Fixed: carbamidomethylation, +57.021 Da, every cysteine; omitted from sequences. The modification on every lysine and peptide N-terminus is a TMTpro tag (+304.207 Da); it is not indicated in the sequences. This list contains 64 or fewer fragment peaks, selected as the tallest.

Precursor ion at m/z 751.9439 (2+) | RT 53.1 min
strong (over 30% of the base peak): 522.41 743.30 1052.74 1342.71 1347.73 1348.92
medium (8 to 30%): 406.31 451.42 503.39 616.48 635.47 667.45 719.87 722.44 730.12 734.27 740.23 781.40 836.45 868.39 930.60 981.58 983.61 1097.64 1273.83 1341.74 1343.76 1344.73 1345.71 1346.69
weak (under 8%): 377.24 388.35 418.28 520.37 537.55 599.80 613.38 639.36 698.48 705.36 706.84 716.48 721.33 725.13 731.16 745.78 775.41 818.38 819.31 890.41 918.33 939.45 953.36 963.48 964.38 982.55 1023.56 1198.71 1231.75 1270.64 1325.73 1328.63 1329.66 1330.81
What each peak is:
| m/z | ion |
|---|---|
| 451.42 | y1 |
| 522.41 | y2 |
| 635.47 | y3 |
| 722.44 | y4 |
| 836.45 | y5 |
| 983.61 | y6 |
| 1097.64 | y7 |
| 406.31 | b1 |
| 520.37 | b2 |
| 667.45 | b3 |
| 781.40 | b4 |
| 868.39 | b5 |
| 981.58 | b6 |
| 1052.74 | b7 |
| 503.39 | b2-NH3 |
| 963.48 | b6-H2O |
| 639.36 | a3 |
| 743.30 | parent-H2O++ |
| 964.38 | b6-H2O 13C |
| 982.55 | b6 13C |
Assignment: TNFNSIAK
Confidence in the match: 99%
Elemental formula: C55[13C]14H113N13[15N]4O19
Calculated monoisotopic mass: 1501.8750 Da
Precursor mass error: -1.1 ppm
Explained intensity: 47%
Cleavages seen: 7 of 7
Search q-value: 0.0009
Protein: sn-1-specific diacylglycerol lipase ABHD11 (ABHD11, Q8NFV4)
Taxon: Homo sapiens
Neutral mass: 1501.873 Da
Residues whose order the peaks leave open: none

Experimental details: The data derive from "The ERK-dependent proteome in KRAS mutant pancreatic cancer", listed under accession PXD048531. Species of origin: Homo sapiens. Sample conditions: material: cultured cells; health: pancreatic ductal adenocarcinoma (KRAS mutant); extract: total peptides (global proteome); multiplexed conditions: SCH772984 1 uM vs vehicle (DMSO), 1 h and 24 h; fraction: 15. Digestion: trypsin. Instrument and fragmentation method: Orbitrap Fusion Lumos, CID. Fragment masses are of low resolution, good to about 0.5 m/z.